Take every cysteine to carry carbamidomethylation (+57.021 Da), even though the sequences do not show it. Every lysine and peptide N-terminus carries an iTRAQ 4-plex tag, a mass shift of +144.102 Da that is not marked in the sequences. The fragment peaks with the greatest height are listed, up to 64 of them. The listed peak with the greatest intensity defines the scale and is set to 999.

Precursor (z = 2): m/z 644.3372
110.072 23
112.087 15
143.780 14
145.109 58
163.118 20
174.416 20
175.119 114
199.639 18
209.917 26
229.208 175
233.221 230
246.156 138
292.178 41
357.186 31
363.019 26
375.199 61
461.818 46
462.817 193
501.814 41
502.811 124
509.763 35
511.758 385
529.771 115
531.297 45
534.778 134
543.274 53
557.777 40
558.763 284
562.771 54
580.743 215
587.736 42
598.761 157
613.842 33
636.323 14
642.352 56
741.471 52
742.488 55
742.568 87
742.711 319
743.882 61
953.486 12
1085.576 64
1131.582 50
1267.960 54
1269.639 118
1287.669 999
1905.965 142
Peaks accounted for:
- y(1), 175.119
- y(2), 246.156
- y(3), 375.199
- y(4), 531.297
- b(1), 292.178
- b(3), 543.274
- b(4), 642.352
- y(3)-H2O, 357.186
- precursor, 1287.669
- imm H, 110.072
- imm R-NH3, 112.087
- intact tag, 145.109
Top candidate: FNHVDREAR
ID confidence: 0.90
Modified residues: only the fixed ones; Theoretical neutral mass: 1286.6602 Da; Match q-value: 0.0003; From protein: Trigger factor (tig, Q5F915); Position in protein: 152-160; Order taken from the database: N2-H3

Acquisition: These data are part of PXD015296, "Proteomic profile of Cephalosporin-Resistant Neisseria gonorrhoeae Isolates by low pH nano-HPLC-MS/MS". The specimen is from Neisseria gonorrhoeae. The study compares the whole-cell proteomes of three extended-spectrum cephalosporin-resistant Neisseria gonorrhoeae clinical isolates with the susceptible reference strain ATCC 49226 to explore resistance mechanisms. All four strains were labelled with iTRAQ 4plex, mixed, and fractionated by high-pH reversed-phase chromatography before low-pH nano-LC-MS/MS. Conditions of this sample: material: cells; medium: GC agar; time: 20 h growth; extract: whole-cell lysate, tryptic peptides; itraq channels: reference strain ATCC 49226 (114) and three cephalosporin-resistant clinical isolates (115, 116, 117). The enzyme used for digestion was trypsin. Source instrument: Q Exactive.